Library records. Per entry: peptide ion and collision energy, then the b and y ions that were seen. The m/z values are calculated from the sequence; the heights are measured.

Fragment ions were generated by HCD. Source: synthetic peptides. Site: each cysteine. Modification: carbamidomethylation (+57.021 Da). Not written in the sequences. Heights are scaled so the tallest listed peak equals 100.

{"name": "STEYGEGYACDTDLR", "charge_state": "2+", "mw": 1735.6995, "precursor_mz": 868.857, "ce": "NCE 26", "masses": [175.1190, 189.0870, 288.2030, 318.1296, 403.2299, 481.1929, 504.2776, 538.2144, 619.3046, 628.7642, 667.2570, 710.2959, 724.2784, 774.8172, 779.3352, 850.3723, 887.3417, 1013.4357, 1070.4572, 1199.4998, 1256.5212, 1419.5845, 1548.6271], "heights": [9, 13, 32, 31, 3, 11, 11, 5, 14, 7, 10, 30, 6, 6, 37, 82, 5, 27, 100, 26, 91, 35, 7], "annotation": ["y1+", "b2+", "y2+", "b3+", "y3+", "b4+", "y4+", "b5+", "y5+", "y11++", "b6+", "y12++", "b7+", "y13++", "y6+", "y7+", "b8+", "y8+", "y9+", "y10+", "y11+", "y12+", "y13+"]}

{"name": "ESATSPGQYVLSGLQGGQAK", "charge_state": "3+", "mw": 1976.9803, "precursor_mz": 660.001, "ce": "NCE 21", "masses": [147.1128, 218.1499, 294.6586, 351.2007, 379.7114, 403.2299, 423.2274, 460.2514, 476.1987, 479.7694, 529.3036, 588.3100, 701.3940, 751.9017, 758.4155, 845.4476, 921.3948, 958.5316, 1020.4633, 1057.6000], "heights": [10, 10, 3, 6, 6, 6, 26, 45, 6, 29, 10, 48, 19, 13, 65, 100, 16, 74, 13, 6], "annotation": ["y1+", "y2+", "y6++", "y7++", "y8++", "y4+", "y9++", "y5+", "b5+", "y10++", "y11++", "y6+", "y7+", "y15++", "y8+", "y9+", "b9+", "y10+", "b10+", "y11+"]}

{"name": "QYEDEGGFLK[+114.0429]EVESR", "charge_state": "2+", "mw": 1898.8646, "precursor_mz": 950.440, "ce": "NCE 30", "masses": [175.1190, 262.1510, 292.1292, 391.1936, 421.1718, 487.7669, 490.2620, 536.1987, 561.3011, 589.8118, 618.3226, 619.3046, 665.2413, 682.8439, 740.3574, 779.2842, 804.8787, 861.4424, 886.4103, 926.3527, 974.5266, 1039.4368, 1121.5950, 1178.6165, 1235.6378, 1281.5746, 1364.6804, 1479.7074, 1608.7500], "heights": [14, 45, 21, 43, 12, 5, 38, 7, 4, 3, 8, 74, 4, 7, 10, 3, 12, 80, 10, 4, 63, 4, 36, 44, 100, 2, 32, 35, 28], "annotation": ["y1+", "y2+", "b2+", "y3+", "b3+", "y7++", "y4+", "b4+", "y8++", "y9++", "y10++", "y5+", "b5+", "y11++", "y12++", "b7+", "y13++", "y6+", "y14++", "b8+", "y7+", "b9+", "y8+", "y9+", "y10+", "b10+", "y11+", "y12+", "y13+"]}

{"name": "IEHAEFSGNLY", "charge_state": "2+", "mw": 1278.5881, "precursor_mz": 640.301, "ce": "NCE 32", "masses": [182.0812, 243.1339, 295.1652, 380.1928, 407.6901, 451.2299, 493.2223, 549.7643, 580.2725, 727.3409, 814.3730, 871.3945, 985.4374, 1098.5215], "heights": [43, 4, 16, 18, 3, 15, 8, 9, 32, 31, 15, 23, 100, 14], "annotation": ["y1+", "b2+", "y2+", "b3+", "b7++", "b4+", "b9++", "b10++", "b5+", "b6+", "b7+", "b8+", "b9+", "b10+"]}

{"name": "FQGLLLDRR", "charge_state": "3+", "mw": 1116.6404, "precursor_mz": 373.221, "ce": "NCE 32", "masses": [166.1137, 175.1190, 223.6271, 276.1343, 280.1692, 331.2201, 333.1557, 336.7112, 393.2532, 421.7640, 446.2398, 485.7932, 559.3311, 672.4152], "heights": [82, 48, 4, 7, 9, 32, 2, 21, 9, 100, 5, 31, 5, 3], "annotation": ["y2++", "y1+", "y3++", "b2+", "y4++", "y2+", "b3+", "y5++", "y6++", "y7++", "b4+", "y8++", "y4+", "y5+"]}

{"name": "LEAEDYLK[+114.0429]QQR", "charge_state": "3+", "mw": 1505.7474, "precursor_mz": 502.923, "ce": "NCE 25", "masses": [175.1190, 243.1339, 303.1775, 314.1711, 337.1906, 393.7327, 431.2361, 475.2643, 532.7778, 558.2406, 597.2991, 632.8177, 673.3740, 697.3389, 721.3039, 786.4581, 834.3880, 949.5214, 1064.5483], "heights": [11, 46, 9, 4, 15, 9, 41, 16, 16, 6, 10, 100, 45, 36, 12, 16, 8, 9, 10], "annotation": ["y1+", "b2+", "y2+", "b3+", "y4++", "y5++", "y3+", "y6++", "y7++", "b5+", "y8++", "y9++", "y4+", "y10++", "b6+", "y5+", "b7+", "y6+", "y7+"]}

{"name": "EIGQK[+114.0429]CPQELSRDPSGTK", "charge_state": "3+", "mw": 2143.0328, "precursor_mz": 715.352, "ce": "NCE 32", "masses": [147.1128, 243.1339, 248.1605, 305.1819, 392.2140, 424.2170, 480.7591, 489.2667, 545.2804, 604.2937, 609.3097, 649.3139, 657.8361, 737.8514, 760.3948, 828.3939, 847.4268, 858.9203, 922.9496, 951.4603, 960.5109, 1008.0024, 1089.5535, 1217.6121, 1297.6205, 1314.6648, 1474.6954], "heights": [11, 10, 5, 8, 5, 3, 8, 100, 5, 11, 7, 4, 93, 91, 3, 2, 12, 59, 9, 74, 12, 1, 10, 3, 3, 26, 5], "annotation": ["y1+", "b2+", "y2+", "y3+", "y4+", "y8++", "y9++", "y5+", "y10++", "y6+", "y11++", "b10++", "y12++", "y13++", "y7+", "b13++", "y8+", "y14++", "y15++", "y16++", "y9+", "y17++", "y10+", "y11+", "b10+", "y12+", "y13+"]}

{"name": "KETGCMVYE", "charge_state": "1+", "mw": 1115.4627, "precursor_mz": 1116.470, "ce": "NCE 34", "masses": [258.1448, 311.1237, 359.1925, 410.1922, 416.2140, 576.2446, 707.2851, 806.3535, 969.4169], "heights": [23, 19, 22, 3, 10, 37, 71, 100, 33], "annotation": ["b2+", "y2+", "b3+", "y3+", "b4+", "b5+", "b6+", "b7+", "b8+"]}

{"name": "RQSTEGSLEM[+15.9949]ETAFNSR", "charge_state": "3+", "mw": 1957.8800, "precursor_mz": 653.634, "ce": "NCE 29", "masses": [175.1190, 262.1510, 285.1670, 373.6750, 376.1939, 473.2467, 486.2162, 494.7383, 523.2623, 550.7375, 568.2560, 594.2994, 602.2892, 659.3107, 683.3012, 695.3471, 746.3428, 824.3897, 849.3754, 859.4268, 971.4251, 988.4694, 1100.4677, 1135.5048, 1264.5474], "heights": [20, 17, 7, 10, 30, 7, 33, 10, 80, 7, 13, 93, 23, 20, 7, 100, 90, 67, 7, 87, 40, 87, 17, 10, 7], "annotation": ["y1+", "y2+", "b2+", "b7++", "y3+", "b4+", "y8++", "b9++", "y4+", "y9++", "b10++", "y5+", "b5+", "b6+", "b12++", "y6+", "b7+", "y7+", "b15++", "b8+", "y8+", "b9+", "y9+", "b10+", "b11+"]}

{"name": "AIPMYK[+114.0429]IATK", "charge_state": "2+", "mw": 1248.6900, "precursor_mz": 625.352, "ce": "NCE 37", "masses": [147.1128, 185.1284, 248.1605, 319.1976, 432.2816, 533.2917, 674.4196, 818.4229, 837.4828, 968.5234, 1065.5762], "heights": [30, 21, 28, 27, 24, 66, 35, 22, 100, 71, 47], "annotation": ["y1+", "b2+", "y2+", "y3+", "y4+", "y8++", "y5+", "b6+", "y6+", "y7+", "y8+"]}

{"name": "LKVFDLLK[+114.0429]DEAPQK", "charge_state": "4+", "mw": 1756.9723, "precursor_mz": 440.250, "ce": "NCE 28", "masses": [147.1128, 186.6157, 222.1343, 242.1863, 275.1714, 302.1787, 341.2547, 358.7207, 372.2242, 415.2627, 443.2613, 465.2380, 473.2489, 488.3231, 521.7800, 548.9700, 572.3038, 578.3220, 593.8452, 603.3501, 635.8355, 658.3665, 687.3308, 709.3698, 716.4341, 829.5182, 929.4687], "heights": [9, 19, 2, 12, 7, 10, 7, 4, 100, 2, 23, 43, 2, 5, 39, 5, 12, 6, 2, 44, 2, 2, 26, 2, 35, 6, 5], "annotation": ["y1+", "y3++", "y4++", "b2+", "y2+", "b5++", "b3+", "b6++", "y3+", "b7++", "y4+", "y7++", "y11+++", "b4+", "y8++", "y13+++", "y5+", "y9++", "b9++", "b5+", "y10++", "b10++", "y6+", "y11++", "b6+", "b7+", "y7+"]}

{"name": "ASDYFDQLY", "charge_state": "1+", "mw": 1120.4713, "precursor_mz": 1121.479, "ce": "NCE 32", "masses": [159.0764, 182.0812, 274.1034, 295.1652, 437.1667, 584.2351, 699.2620, 827.3206, 940.4047], "heights": [6, 22, 100, 12, 38, 29, 23, 9, 4], "annotation": ["b2+", "y1+", "b3+", "y2+", "b4+", "b5+", "b6+", "b7+", "b8+"]}